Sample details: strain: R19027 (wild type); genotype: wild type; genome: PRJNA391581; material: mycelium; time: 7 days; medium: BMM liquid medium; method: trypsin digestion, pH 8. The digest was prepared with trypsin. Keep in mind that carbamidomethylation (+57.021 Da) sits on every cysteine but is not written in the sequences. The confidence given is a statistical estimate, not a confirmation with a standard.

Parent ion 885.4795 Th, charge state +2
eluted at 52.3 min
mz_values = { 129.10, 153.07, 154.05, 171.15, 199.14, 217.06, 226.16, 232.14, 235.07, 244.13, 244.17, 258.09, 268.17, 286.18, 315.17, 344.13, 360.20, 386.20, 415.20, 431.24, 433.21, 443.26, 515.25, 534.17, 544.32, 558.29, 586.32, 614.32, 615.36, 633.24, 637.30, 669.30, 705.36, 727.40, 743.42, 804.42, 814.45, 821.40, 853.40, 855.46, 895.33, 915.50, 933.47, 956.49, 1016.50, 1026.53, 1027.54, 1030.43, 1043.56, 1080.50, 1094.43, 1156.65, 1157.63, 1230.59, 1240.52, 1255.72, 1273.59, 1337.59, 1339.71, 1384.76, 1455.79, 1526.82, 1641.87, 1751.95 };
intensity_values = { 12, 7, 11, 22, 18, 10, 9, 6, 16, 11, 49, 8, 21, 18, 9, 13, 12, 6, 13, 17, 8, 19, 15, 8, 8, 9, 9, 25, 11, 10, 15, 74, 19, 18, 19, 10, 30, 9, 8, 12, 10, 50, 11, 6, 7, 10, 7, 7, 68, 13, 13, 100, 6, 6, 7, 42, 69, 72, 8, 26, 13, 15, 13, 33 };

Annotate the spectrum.
y2 +GR 232.14 | y4 +GA 360.20 | y5 +A 431.24 | y6 +I 544.32 | y7 +A 615.36 | y8 +Q 743.42 | y9 +A 814.45 | y10 +T 915.50 | y11 +Q 1043.56 | y12 +L 1156.65 | y13 +V 1255.72 | y14 +E 1384.76 | y15 +A 1455.79 | y16 +A 1526.82 | y17 +D 1641.87 | b2 +KD 244.13 | b3 +A 315.17 | b4 +A 386.20 | b5 +E 515.25 | b6 +V 614.32 | b7 +L 727.40 | b8 +Q 855.46 | b9 +T 956.49 | b10 +A 1027.54 | y11-NH3 1026.53 | a6 586.32

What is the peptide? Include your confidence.
KDAAEVLQTAQAIAGAGR
Estimated probability: 0.99
Probably mixed in: VVSM(+15.99)PCM(+15.99)EVFDAQPK, 2+, precursor 885.40. Ions: b2 199.14 | y2 244.17 | b3 286.18 | b4 433.21 | y4 443.26 | y5 558.29 | y6 705.36 | y7 804.42 | y8 933.47 | y9 1080.50 | y11 1337.59